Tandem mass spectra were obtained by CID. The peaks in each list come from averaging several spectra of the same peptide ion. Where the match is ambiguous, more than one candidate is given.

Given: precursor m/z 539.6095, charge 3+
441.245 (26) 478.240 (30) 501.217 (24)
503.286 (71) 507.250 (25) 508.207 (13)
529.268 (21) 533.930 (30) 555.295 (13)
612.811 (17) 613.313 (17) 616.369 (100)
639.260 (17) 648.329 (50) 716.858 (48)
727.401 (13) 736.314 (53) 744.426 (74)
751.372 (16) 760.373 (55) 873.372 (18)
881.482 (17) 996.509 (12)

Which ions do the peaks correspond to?
mz,ion
503.286,y4
616.369,y5
744.426,y6
881.482,y7
441.245,y7++
996.509,y8
555.295,y9++
612.811,y10++
648.329,y11++
716.858,y12++
478.240,y12+++
760.373,y13++
507.250,y13+++
508.207,b5
736.314,b7
873.372,b8
501.217,b9++
727.401,y6-NH3
751.372,y13-H2O++
533.930,parent-NH3+++
613.313,y10++ isotope

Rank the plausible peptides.
PSHADLDHQISQLR
Chance of being right: 0.99
Lower-ranked matches: none